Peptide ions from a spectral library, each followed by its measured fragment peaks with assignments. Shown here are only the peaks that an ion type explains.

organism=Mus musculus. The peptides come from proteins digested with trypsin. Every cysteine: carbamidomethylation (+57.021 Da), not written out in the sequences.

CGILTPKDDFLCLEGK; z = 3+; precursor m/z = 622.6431
120.081	100	imm F
129.102	14	y1-H2O
130.087	6	y1-NH3
133.043	5	a1
147.113	14	y1
204.134	7	y2
218.059	12	b2
331.143	11	b3
606.290	6	y5
661.327	14	y11 2+
711.846	5	y12 2+
1096.504	7	y9
1321.642	4	y11
ID confidence: confident

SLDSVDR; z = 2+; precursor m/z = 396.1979
173.128	100	a2
175.119	29	y1
201.123	23	b2
203.066	7	int DS
229.117	7	int LD
273.119	5	y2-NH3
290.145	6	y2
316.149	4	b3
389.214	5	y3
476.246	28	y4
573.262	5	y5-H2O
591.272	71	y5
ID confidence: confident